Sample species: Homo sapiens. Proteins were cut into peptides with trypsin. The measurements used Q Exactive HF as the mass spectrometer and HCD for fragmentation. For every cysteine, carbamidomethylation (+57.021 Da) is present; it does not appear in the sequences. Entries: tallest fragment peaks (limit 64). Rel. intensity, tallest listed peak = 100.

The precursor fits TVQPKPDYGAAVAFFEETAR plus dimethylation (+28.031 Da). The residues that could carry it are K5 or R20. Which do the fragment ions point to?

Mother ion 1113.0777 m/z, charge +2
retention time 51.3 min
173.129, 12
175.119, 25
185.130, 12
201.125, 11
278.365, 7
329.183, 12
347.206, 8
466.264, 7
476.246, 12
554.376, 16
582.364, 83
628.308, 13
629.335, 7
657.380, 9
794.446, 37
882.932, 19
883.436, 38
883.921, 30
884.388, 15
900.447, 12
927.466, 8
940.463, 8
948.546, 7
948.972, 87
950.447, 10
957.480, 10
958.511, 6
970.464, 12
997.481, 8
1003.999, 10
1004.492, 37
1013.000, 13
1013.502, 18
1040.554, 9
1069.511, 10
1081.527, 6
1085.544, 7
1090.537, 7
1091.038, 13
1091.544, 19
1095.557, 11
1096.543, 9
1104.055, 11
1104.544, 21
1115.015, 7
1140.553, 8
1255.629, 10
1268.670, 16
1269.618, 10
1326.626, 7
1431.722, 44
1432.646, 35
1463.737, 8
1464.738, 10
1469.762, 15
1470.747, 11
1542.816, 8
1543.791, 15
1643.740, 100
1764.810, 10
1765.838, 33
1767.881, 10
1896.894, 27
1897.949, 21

The modification is on K5: TVQPK(+28.03)PDYGAAVAFFEETAR. There is a fit between b5 at 582.364, b7 at 794.446 and y15 at 1643.740 and K5, and none between b5 at 582.364, b7 at 794.446 and y15 at 1643.740 and R20.

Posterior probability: 0.90
Identified fragments: 1643.740 y15, 948.972 y17^2, 582.364 b5, 1004.492 y18-NH3^2, 794.446 b7, 175.119 y1, 1104.544 p-NH3^2, 1013.502 y18^2 13C, 1013.000 y18^2, 329.183 b3, 173.129 a2, 900.447 y16^2, 476.246 y4, 970.464 y8, 1104.055 p-H2O^2, 201.125 b2, 1069.511 y9, 1003.999 y18-H2O^2, 347.206 y3, 1140.553 y10, 940.463 b8-NH3, 997.481 b9-NH3, 466.264 int(PK(+28.03)PD), 1085.544 b10